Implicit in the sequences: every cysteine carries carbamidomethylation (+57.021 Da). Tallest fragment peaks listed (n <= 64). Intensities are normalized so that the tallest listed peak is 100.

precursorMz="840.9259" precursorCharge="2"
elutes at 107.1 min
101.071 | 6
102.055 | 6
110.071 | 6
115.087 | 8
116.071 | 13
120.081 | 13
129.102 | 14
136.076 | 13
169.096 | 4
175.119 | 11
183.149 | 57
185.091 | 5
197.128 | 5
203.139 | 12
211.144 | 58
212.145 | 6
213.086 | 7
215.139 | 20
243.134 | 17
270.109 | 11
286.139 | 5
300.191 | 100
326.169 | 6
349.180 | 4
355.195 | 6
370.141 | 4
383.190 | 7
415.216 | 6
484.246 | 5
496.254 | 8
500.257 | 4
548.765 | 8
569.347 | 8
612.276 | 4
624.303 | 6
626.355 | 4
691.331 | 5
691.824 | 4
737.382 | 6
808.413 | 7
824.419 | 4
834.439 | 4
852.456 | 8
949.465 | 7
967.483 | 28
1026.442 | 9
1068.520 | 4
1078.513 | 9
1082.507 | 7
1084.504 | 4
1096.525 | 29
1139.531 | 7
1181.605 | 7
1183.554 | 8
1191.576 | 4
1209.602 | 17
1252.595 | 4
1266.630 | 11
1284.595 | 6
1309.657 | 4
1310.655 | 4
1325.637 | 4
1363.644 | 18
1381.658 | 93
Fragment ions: y2 +LA = 203.139, y3 +P = 300.191, y4 +D = 415.216, y13 = 1325.637, b2 +EL = 243.134, b6 = 626.355, b8 +PE = 852.456, b9 +D = 967.483, b9 2+ = 484.246, b10 +E = 1096.525, b10 2+ = 548.765, b11 +I = 1209.602, b12 +G = 1266.630, b13 +D = 1381.658, b13 2+ = 691.331, b8-H2O = 834.439, b9-H2O = 949.465, b10-H2O = 1078.513, b13-H2O = 1363.644, a1 = 102.055, a2 = 215.139, PL-CO internal = 183.149, DP-CO internal = 185.091, PL internal = 211.144, DP internal = 213.086, GDP internal = 270.109, IGD internal = 286.139, DPL internal = 326.169, IGDP internal = 383.190
Top hit: ELLGRGPEDEIGDPLA 99%
Modified residues: none; Chemical formula: C72H117N19O27; Calculated mass: 1679.8366 Da; Error: +0.4 ppm; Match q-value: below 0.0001; Observed mass: 1679.837 Da; Order not fixed by the main ion series: E1-L2, G4-G6, P7-E8, L15-A16

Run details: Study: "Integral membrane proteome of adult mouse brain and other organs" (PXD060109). The sample analysed here came from Mus musculus. Digestion of the proteins employed trypsin.